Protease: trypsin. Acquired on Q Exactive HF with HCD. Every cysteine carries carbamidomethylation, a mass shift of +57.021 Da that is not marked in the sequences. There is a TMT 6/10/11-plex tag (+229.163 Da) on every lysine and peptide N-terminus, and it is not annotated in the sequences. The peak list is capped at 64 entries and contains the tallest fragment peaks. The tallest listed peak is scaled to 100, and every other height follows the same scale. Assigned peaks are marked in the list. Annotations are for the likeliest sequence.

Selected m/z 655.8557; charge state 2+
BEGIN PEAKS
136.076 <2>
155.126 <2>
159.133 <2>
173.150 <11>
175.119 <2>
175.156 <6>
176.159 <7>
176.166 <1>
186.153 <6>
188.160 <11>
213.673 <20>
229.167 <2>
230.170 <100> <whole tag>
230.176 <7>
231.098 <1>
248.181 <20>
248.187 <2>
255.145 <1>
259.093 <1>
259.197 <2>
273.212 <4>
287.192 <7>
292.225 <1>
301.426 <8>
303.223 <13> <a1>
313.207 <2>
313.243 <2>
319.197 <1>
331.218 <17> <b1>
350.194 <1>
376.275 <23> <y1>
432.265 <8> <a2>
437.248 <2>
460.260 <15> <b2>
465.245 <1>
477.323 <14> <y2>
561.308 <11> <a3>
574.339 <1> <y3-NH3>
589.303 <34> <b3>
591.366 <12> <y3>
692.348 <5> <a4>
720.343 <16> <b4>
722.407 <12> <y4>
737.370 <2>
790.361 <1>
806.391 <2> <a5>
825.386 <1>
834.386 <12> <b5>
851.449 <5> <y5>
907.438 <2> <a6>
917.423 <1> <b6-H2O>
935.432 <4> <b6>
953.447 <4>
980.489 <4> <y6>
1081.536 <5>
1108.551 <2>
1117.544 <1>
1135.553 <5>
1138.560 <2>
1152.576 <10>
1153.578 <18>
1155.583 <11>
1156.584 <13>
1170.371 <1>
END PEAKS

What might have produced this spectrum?
TEEMNTK 0.99

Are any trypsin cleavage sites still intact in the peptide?
No.